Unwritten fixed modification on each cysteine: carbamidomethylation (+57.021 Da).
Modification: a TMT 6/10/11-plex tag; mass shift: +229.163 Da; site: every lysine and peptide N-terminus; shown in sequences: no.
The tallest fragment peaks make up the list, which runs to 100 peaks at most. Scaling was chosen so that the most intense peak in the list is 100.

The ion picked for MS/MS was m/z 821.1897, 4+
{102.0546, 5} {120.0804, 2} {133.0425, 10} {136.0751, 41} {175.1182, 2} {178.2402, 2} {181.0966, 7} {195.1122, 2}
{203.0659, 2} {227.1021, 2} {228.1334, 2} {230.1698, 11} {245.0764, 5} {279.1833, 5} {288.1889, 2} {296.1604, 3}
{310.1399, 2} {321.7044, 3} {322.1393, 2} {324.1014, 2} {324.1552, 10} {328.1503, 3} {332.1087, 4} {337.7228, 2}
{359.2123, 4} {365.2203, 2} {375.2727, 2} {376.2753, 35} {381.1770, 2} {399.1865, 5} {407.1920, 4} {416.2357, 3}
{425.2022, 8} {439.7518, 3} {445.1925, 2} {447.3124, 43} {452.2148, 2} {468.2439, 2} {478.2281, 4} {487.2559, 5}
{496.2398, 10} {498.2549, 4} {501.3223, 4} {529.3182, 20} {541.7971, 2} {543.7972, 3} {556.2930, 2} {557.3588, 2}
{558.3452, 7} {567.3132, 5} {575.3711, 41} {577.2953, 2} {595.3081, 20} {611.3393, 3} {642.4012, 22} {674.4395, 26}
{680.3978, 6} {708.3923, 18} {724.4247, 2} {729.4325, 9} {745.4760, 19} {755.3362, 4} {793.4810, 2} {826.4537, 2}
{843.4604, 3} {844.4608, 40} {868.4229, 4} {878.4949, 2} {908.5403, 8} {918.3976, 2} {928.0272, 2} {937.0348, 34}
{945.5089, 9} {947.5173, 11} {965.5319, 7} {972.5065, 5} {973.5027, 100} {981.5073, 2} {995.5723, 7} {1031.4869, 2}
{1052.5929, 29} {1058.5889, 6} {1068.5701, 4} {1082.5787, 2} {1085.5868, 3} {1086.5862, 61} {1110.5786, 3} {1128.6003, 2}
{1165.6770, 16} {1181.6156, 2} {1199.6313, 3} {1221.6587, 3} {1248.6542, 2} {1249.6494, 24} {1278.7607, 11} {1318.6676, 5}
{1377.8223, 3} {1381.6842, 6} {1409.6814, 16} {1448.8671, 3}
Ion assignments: 376.2753 y(1), 447.3124 y(2), 575.3711 y(3), 288.1889 y(3)++, 674.4395 y(4), 337.7228 y(4)++, 745.4760 y(5), 908.5403 y(6), 995.5723 y(7), 1052.5929 y(8), 1165.6770 y(9), 1278.7607 y(10), 1377.8223 y(11), 1448.8671 y(12), 937.0348 y(16)++, 359.2123 b(1), 416.2357 b(2), 529.3182 b(3), 642.4012 b(4), 729.4325 b(5), 844.4608 b(6), 973.5027 b(7), 1086.5862 b(8), 1249.6494 b(9), 1409.6814 b(10), 557.3588 y(3)-H2O, 558.3452 y(3)-NH3, 928.0272 y(16)-H2O++, 826.4537 b(6)-H2O, 1068.5701 b(8)-H2O, 501.3223 a(3), 945.5089 a(7), 1058.5889 a(8), 1221.6587 a(9), 1381.6842 a(10), 195.1122 internal-PP, 203.0659 internal-SD, 227.1021 internal-PE, 228.1334 internal-VQ, 245.0764 internal-DE, 310.1399 internal-PET-H2O, 322.1393 internal-SYA, 324.1014 internal-YC, 324.1552 internal-PPE, 328.1503 internal-PET, 332.1087 internal-SDE, 399.1865 internal-PETA, 425.2022 internal-PPET, 445.1925 internal-LSDE, 496.2398 internal-PPETA, 498.2549 internal-PETAV, 595.3081 internal-PPETAV, 611.3393 internal-PETAVL, 102.0546 imm(E), 133.0425 imm(C(cam)), 136.0751 imm(Y), 230.1698 tag ion
Interpretation: EGILSDEIYCPPETAVLLGSYAVQAK
Certainty: 99%
Modifications: only the fixed ones
Calculated mass: 3280.7307 Da
Matched intensity: 83%
Backbone bonds with an ion: 22 of 25
Observed mass: 3280.730 Da
Order not fixed by the main ion series: P11-T14

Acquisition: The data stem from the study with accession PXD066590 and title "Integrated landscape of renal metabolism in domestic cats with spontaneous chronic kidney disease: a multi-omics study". The sample is from Felis catus. Sample details: material: kidney medulla. Proteins were digested with trypsin. Acquisition was done on Orbitrap Fusion Lumos.